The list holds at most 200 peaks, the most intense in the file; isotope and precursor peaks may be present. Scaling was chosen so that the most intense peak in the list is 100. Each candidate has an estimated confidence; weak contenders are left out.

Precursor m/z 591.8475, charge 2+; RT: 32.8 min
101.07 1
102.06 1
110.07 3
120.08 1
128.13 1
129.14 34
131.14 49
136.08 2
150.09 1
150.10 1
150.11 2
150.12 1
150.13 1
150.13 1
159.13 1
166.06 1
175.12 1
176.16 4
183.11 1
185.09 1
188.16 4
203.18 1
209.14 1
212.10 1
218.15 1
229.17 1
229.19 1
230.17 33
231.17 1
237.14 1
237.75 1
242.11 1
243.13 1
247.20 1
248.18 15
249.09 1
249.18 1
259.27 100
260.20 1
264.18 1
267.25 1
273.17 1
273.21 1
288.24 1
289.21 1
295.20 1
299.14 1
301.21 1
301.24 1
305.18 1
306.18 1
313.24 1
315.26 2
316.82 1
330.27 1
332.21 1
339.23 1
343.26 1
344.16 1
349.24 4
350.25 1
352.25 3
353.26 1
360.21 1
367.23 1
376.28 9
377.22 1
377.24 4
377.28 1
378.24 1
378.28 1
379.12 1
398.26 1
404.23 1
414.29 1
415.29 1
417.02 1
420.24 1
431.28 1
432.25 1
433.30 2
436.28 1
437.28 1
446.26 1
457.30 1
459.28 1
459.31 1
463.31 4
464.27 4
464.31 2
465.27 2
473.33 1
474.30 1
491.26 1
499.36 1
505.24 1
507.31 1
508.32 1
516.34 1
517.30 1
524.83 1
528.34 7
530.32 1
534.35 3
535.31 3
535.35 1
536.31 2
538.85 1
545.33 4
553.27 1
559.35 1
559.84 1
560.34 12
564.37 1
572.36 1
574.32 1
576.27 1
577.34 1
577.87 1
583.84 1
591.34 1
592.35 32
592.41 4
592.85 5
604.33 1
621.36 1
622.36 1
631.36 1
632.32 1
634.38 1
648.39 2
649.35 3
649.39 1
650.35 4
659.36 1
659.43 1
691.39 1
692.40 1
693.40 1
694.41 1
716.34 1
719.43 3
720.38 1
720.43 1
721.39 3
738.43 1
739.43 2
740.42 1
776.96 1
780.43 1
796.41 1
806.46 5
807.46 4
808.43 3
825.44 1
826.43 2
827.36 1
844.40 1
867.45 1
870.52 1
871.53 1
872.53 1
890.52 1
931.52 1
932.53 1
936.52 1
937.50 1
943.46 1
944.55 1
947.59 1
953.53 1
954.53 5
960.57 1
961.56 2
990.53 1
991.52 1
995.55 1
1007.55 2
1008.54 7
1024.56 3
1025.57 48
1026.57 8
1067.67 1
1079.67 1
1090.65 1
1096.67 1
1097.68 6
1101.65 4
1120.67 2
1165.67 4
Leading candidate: [+229.1629]-FSANASK[+229.1629]
P(correct): 0.90
Chemical formula: C47[13C]8H89N11[15N]2O15; Precursor error: -0.5 ppm; Cleavages seen: 6 of 6; Species: Bacillus subtilis; Neutral mass: 1181.680 Da
Matched peaks: tag reporter = 131.14 | tag reporter = 129.14 | tag ion = 230.17 | y1 = 376.28 | y6 = 806.46 | y2 = 463.31 | b1 = 377.24 | y6 isotope = 807.46 | a1 = 349.24 | b2 = 464.27 | y3 = 534.35 | b3 = 535.31 | b4 = 649.35 | y5 = 719.43 | b2 isotope = 465.27 | y4 = 648.39 | y2 isotope = 464.31 | b3 isotope = 536.31 | b1 isotope = 378.24 | tag ion isotope = 231.17 | a3 = 507.31 | a2 = 436.28 | y5 isotope = 720.43 | a4 = 621.36 | y4 isotope = 649.39 | y1 isotope = 377.28 | y3 isotope = 535.35 | immonium F = 120.08 | b3-H2O = 517.30 | a4 isotope = 622.36 | a1 isotope = 350.25 | tag reporter = 128.13 | a3 isotope = 508.32 | y3-H2O = 516.34 | b2-H2O = 446.26 | y4-NH3 = 631.36 | y1 2nd isotope = 378.28

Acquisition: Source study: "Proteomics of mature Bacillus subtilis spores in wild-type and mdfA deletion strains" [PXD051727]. The sample comes from Bacillus subtilis PY79. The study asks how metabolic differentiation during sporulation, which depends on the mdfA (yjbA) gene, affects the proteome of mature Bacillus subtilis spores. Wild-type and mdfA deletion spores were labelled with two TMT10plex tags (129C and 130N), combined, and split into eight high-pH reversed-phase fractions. The proteins were cleaved with trypsin. The mass spectrometer was Orbitrap Fusion.